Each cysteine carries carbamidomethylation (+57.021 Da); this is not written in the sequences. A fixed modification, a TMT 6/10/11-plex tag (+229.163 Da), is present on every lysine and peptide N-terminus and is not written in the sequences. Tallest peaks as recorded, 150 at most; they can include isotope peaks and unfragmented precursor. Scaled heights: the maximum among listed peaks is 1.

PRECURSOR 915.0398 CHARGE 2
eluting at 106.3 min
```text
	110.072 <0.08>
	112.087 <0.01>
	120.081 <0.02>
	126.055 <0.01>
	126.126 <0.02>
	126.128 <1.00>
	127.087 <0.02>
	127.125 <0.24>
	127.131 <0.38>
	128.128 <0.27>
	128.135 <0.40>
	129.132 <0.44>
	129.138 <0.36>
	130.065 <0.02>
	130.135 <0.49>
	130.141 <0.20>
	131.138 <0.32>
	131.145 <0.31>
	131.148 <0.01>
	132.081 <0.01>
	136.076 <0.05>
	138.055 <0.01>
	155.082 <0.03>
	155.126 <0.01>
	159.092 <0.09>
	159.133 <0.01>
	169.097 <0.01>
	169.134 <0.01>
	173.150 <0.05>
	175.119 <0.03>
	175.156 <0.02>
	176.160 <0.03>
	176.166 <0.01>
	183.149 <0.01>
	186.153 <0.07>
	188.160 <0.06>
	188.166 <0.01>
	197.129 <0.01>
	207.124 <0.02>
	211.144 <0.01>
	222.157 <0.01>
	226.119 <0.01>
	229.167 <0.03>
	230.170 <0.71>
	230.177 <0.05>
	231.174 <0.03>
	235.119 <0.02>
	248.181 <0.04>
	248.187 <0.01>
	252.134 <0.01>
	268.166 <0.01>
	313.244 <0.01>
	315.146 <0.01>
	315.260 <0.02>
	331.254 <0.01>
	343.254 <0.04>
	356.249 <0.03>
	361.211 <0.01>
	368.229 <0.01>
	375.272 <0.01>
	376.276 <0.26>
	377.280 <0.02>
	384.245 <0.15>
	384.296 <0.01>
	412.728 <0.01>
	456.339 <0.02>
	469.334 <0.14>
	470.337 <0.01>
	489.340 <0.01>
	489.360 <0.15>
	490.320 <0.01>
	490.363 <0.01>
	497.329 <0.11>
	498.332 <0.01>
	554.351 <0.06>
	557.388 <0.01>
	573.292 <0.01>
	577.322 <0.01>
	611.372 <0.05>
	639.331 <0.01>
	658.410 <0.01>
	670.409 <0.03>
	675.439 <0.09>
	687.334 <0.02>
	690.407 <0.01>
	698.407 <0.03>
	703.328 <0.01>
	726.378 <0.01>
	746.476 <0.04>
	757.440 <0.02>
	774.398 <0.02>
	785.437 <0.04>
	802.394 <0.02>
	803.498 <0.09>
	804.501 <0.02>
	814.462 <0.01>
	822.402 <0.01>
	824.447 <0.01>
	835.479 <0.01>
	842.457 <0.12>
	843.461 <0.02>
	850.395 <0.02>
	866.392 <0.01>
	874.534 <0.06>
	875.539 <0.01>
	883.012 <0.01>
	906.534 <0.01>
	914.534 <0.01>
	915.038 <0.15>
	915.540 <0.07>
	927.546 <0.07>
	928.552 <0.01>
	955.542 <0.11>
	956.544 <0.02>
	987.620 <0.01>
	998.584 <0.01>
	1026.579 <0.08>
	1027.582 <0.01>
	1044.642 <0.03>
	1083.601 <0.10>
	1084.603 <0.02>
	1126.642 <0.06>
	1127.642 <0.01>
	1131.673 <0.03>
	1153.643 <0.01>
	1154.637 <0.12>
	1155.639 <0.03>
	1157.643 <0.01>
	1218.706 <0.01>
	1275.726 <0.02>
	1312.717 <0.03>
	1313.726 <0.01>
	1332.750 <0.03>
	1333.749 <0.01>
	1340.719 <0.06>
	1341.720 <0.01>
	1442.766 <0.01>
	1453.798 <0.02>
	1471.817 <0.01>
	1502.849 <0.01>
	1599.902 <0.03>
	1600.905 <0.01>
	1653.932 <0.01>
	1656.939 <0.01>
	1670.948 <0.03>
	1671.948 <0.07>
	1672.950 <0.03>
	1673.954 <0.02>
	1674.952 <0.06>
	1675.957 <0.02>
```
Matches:
* PGLGGSSGLAGAWLK (prob. 99%)
Elemental formula: C78[13C]8H139N19[15N]2O22 | Calculated monoisotopic mass: 1828.0613 Da | Explained intensity: 84% | Bonds covered: 14 of 14 | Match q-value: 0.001 | Residues whose order the peaks leave open: none
Matched peaks: [(376.276, "y1"), (489.360, "y2"), (675.439, "y3"), (746.476, "y4"), (803.498, "y5"), (874.534, "y6"), (987.620, "y7"), (1044.642, "y8"), (1131.673, "y9"), (1218.706, "y10"), (1275.726, "y11"), (1332.750, "y12"), (1502.849, "y14"), (384.245, "b2"), (497.329, "b3"), (554.351, "b4"), (611.372, "b5"), (698.407, "b6"), (785.437, "b7"), (842.457, "b8"), (955.542, "b9"), (1026.579, "b10"), (1083.601, "b11"), (1154.637, "b12"), (1340.719, "b13"), (1453.798, "b14"), (658.410, "y3-NH3"), (824.447, "b8-H2O"), (356.249, "a2"), (469.334, "a3"), (670.409, "a6"), (757.440, "a7"), (814.462, "a8"), (927.546, "a9"), (998.584, "a10"), (1126.642, "a12"), (1312.717, "a13"), (906.534, "p-NH3 2+"), (915.038, "p 2+"), (315.146, "internal GAW"), (159.092, "imm W"), (230.170, "tag ion"), (126.126, "reporter"), (126.128, "reporter"), (127.125, "reporter"), (127.131, "reporter"), (128.128, "reporter"), (128.135, "reporter"), (129.132, "reporter"), (129.138, "reporter"), (130.135, "reporter"), (130.141, "reporter"), (131.138, "reporter"), (131.145, "reporter"), (131.148, "reporter"), (231.174, "tag ion isotope"), (377.280, "y1 isotope"), (470.337, "a3 isotope"), (490.363, "y2 isotope"), (498.332, "b3 isotope"), (804.501, "y5 isotope"), (843.461, "b8 isotope"), (875.539, "y6 isotope"), (915.540, "p 2+ isotope"), (928.552, "a9 isotope"), (956.544, "b9 isotope"), (1027.582, "b10 isotope"), (1084.603, "b11 isotope"), (1127.642, "a12 isotope"), (1155.639, "b12 isotope"), (1313.726, "a13 isotope"), (1333.749, "y12 isotope"), (1341.720, "b13 isotope")]

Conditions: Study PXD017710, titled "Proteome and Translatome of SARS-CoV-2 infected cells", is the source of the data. Sample from Homo sapiens. Experimental condition: run type: fraction series; material: cells; fraction: 8. The peptides result from digestion with trypsin. The fragmentation method was HCD, and the measurements were made on Q Exactive HF.